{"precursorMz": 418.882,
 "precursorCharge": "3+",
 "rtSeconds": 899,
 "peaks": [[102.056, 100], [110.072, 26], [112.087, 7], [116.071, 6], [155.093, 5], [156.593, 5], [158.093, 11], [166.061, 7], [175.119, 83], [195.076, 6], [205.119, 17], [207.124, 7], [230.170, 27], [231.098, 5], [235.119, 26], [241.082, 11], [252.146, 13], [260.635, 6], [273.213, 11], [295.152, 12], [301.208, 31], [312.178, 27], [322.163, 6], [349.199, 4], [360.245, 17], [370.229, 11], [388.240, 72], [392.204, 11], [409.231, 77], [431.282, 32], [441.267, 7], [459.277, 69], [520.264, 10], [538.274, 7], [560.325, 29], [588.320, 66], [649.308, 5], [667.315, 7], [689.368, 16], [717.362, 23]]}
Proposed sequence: [TMT6plex]-ASAEEEPHR, 0.99
PTMs: a TMT 6/10/11-plex tag on the N-terminus; Chemical formula: C49[13C]4H84N15[15N]O19; Calculated mass: 1253.6203 Da; Bond coverage: 8 of 8; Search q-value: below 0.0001; Neutral mass: 1253.624 Da; Residues the ladder does not order: none
Assignments:
102.056,Imm-E
175.119,y1
409.231,y3
388.240,b2
459.277,b3
588.320,b4
431.282,a3
301.208,b1
560.325,a4
230.170,intact tag
312.178,y2
235.119,int PH
110.072,Imm-H
717.362,b5
360.245,a2
205.119,y3++
689.368,a5
295.152,y2-NH3
370.229,b2-H2O
273.213,a1
158.093,y1-NH3
392.204,y3-NH3
520.264,y4-H2O
538.274,y4
667.315,y5
112.087,Imm-R-NH3
441.267,b3-H2O
207.124,int PH-CO
260.635,y4-H2O++
156.593,y2++
649.308,y5-H2O

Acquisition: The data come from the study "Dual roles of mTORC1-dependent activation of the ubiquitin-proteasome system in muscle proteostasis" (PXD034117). The sample is from Mus musculus. Sample conditions: material: skeletal muscle. Protease: trypsin. Instrument: Q Exactive HF.